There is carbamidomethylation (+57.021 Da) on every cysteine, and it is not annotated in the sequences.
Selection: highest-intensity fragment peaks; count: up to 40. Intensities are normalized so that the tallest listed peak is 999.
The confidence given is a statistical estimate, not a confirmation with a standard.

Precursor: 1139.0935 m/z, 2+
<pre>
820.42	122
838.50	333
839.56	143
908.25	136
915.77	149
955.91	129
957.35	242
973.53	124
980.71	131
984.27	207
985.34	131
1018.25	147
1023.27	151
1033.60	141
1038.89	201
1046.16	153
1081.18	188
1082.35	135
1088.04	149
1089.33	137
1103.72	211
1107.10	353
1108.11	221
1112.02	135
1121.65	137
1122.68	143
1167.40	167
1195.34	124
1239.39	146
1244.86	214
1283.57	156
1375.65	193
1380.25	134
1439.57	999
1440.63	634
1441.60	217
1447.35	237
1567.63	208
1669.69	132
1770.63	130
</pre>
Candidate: IPALLTTQPM(+15.99)LQLDYTATDR [high]
PTMs: oxidation on M10; Precursor mass error: +0.1 ppm; Cleavages seen: 3 of 19; From protein: Fatty acid synthase (FASN, F7DDN1); Residues: 1338-1357; Organism: Equus caballus; Order taken from the database: I1-T7, P9-M10, L11-R20
Interpreted peaks:
1195.34: y10+
1439.57: y12+
1567.63: y13+
838.50: b8+
820.42: b8-H2O+
839.56: b8+ M+1
1440.63: y12+ M+1

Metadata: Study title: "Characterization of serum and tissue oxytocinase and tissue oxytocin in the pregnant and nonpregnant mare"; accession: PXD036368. This one is from Equus caballus. The protein sample was treated with trypsin for digestion. MS/MS acquired on Orbitrap Fusion. Fragment masses are of low resolution, good to about 0.5 m/z.